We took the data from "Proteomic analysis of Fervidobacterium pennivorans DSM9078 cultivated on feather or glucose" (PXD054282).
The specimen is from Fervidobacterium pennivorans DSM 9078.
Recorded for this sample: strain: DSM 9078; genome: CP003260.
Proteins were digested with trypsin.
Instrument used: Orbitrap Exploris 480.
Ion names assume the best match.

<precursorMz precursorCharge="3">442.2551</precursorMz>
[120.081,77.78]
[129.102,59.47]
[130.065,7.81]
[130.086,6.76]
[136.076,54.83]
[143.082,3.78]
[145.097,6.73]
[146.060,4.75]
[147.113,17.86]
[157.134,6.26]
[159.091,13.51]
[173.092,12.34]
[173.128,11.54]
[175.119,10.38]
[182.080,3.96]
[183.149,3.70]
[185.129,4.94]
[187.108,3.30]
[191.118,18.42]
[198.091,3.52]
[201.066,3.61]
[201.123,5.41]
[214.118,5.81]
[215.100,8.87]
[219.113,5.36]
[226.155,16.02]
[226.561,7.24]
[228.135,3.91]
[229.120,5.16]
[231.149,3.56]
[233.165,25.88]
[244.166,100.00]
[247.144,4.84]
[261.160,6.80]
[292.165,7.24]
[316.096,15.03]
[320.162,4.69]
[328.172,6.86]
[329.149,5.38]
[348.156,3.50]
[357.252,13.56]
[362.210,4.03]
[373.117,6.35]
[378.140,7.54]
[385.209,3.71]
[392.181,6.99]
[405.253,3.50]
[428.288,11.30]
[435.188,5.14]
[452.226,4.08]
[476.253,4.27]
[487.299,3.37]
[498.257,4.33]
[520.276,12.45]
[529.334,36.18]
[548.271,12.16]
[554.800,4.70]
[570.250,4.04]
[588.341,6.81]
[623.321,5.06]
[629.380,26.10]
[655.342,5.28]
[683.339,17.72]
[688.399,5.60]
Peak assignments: {"y1 +K": 147.113, "y2 +P": 244.166, "y3 +L": 357.252, "y4 +A": 428.288, "y5 +T": 529.334, "b2 +YK": 292.165, "b3 +I": 405.253, "b4 +D": 520.276, "b5 +Y": 683.339, "y1-H2O": 129.102, "y1-NH3": 130.086, "y2-H2O": 226.155, "a5": 655.342, "internal IDY": 392.181, "Y immonium": 136.076}
Candidate: YKIDYITALPK
Est. probability: 0.99
Alternative assignments: none
Modifications: none
Chemical formula: C64H101N13O17
Precursor mass error: -0.3 ppm
Cleavages seen: 9 of 10
Species: Fervidobacterium pennivorans
Order not shown by the fragments: Y1-K2